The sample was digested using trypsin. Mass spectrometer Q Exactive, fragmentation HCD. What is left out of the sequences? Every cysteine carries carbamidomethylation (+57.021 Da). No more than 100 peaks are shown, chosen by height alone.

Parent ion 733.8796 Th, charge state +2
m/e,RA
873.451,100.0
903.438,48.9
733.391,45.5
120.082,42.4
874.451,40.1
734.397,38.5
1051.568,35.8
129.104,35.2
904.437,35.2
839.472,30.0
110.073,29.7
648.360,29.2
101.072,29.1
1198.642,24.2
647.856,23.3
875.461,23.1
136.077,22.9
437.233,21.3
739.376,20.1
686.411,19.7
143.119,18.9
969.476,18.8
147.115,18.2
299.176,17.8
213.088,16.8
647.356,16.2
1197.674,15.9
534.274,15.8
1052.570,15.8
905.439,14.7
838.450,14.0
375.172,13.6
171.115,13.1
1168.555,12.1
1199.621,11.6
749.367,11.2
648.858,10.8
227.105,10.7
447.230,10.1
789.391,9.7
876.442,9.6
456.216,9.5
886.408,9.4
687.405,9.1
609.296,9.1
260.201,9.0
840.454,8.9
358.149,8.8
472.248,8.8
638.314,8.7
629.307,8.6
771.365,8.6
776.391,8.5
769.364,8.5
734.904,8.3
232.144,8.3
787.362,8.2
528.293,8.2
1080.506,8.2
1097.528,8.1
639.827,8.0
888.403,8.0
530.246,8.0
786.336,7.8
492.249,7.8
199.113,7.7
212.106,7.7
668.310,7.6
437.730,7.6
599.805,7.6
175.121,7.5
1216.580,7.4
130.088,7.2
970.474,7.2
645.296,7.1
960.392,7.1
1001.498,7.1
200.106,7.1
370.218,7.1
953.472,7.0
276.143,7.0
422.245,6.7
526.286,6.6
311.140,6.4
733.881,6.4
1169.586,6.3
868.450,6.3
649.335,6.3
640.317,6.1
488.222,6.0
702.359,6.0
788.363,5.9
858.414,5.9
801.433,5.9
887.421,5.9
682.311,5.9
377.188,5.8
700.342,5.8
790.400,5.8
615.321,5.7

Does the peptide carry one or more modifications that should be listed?
No, there is none to report.

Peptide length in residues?
Number of residues: 13.

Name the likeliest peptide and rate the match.
GIQAQMVTTDFQK 99%

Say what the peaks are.
imm F (120.082) | y(1)-H2O (129.104) | imm Q (101.072) | y(6) (739.376) | a(2) (143.119) | y(8) (969.476) | y(1) (147.115) | b(3) (299.176) | y(7) (838.450) | b(2) (171.115) | y(10) (1168.555) | y(5) (638.314) | b(6) (629.307) | y(9)-NH3 (1080.506) | y(9) (1097.528) | y(11)-H2O²⁺ (639.827) | y(1)-NH3 (130.088) | y(8) 13C (970.474) | b(4) (370.218) | y(3) (422.245) | y(11)-NH3²⁺ (640.317)

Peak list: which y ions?
y1, y3, y5, y6, y7, y8, y9 and y10.

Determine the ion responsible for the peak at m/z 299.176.
m/z: 299.176 | Ion: b(3) | Description: the first 3 residues (GIQ), charge 1+

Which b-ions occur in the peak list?
b2, b3, b4 and b6.